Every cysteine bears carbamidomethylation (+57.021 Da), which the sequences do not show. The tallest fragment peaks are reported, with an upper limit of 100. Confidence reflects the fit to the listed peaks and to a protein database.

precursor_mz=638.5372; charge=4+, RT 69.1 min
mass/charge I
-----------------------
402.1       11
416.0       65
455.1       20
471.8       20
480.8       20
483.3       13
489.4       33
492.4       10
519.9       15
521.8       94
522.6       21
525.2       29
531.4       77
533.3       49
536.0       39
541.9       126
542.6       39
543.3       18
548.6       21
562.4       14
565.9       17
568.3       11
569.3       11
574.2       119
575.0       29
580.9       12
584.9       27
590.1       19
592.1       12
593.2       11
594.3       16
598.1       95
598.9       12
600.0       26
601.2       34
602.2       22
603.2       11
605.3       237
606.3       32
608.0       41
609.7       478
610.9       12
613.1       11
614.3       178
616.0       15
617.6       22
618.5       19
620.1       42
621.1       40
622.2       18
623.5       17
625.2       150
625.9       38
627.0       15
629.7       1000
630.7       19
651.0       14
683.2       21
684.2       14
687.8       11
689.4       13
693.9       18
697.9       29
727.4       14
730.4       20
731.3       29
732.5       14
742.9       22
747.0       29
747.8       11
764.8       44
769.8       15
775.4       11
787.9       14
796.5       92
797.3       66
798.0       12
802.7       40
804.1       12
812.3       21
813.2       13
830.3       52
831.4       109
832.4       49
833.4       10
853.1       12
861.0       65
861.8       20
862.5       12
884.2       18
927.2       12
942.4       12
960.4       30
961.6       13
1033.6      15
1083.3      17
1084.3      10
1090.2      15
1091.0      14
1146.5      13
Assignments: {"614.3": "parent-H3PO4 4+", "831.4": "y7", "796.5": "b13 2+", "861.0": "b14 2+", "832.4": "y7 isotope", "960.4": "y8", "697.9": "b12-H3PO4 2+", "683.2": "b6", "812.3": "b7", "730.4": "y6", "961.6": "y8 isotope", "813.2": "b7 isotope"}
Peptide: GSYM[Oxidation]EVEDNRS[Phospho]QVETEDLILK [likely]; GS[Phospho]YM[Oxidation]EVEDNRSQVETEDLILK [long shot]
The doubt is over which residue is modified.
Taxon: Mus musculus | Neutral mass: 2550.120 Da

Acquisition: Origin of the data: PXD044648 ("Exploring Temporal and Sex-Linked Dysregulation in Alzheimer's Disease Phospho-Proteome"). Taxonomy: Mus musculus. Sample conditions: material: hippocampus; time: 9 months of age; extract: TiO2-enriched phosphopeptides. Peptides were produced with trypsin as the protease. The mass spectrometer used was LTQ Orbitrap Elite, with CID as the fragmentation method. MS2 resolution: low (0.5 m/z tolerance).